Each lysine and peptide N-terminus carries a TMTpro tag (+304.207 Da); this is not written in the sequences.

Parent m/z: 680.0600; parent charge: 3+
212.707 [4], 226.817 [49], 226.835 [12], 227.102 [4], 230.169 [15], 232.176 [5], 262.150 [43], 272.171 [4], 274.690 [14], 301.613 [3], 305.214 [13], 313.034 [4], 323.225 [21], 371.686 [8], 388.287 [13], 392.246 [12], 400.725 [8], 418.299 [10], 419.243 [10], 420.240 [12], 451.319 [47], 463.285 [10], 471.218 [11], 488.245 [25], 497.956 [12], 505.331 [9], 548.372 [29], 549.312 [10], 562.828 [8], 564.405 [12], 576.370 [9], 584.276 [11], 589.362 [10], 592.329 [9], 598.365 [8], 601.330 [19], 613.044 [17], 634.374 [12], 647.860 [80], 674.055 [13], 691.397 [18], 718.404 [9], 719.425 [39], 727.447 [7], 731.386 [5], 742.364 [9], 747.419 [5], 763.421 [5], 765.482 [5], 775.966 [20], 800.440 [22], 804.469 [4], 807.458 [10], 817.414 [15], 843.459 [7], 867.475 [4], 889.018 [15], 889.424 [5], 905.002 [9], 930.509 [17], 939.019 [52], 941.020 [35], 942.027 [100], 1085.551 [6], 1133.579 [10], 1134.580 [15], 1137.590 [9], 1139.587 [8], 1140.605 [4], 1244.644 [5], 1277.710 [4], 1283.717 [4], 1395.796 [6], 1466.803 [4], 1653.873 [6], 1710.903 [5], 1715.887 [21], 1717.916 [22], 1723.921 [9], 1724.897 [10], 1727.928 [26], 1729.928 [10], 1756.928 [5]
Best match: SIEEKIEIPESR
Match confidence: 0.99
Calculated mass: 2037.1603 Da
Cleavages seen: 8 of 11
Protein's organism: Bdellovibrio bacteriovorus
Measured neutral mass: 2037.158 Da
Stretches of unproven order: I6-E7, P9-E10, S11-R12
What each peak is: y2 262.150 | whole tag 305.214 | b1 392.246 | y4-NH3 471.218 | y4 488.245 | b2 505.331 | b5-H2O 2+ 589.362 | b5 2+ 598.365 | y5 601.330 | b3 634.374 | precursor-H2O 3+ 674.055 | EEK internal 691.397 | b7 2+ 719.425 | b4 763.421 | b8 2+ 775.966 | y7 843.459 | b10 2+ 889.018

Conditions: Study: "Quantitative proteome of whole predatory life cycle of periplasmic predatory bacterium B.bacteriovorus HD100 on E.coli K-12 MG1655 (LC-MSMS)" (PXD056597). Organism(s): Bdellovibrio bacteriovorus HD100. Experimental condition: strain: HD100 and K-12 MG1655; material: cell pellet; genotype: wild type; medium: Ca/HEPES buffer. Digest: trypsin. The spectra were recorded on Orbitrap Fusion Lumos.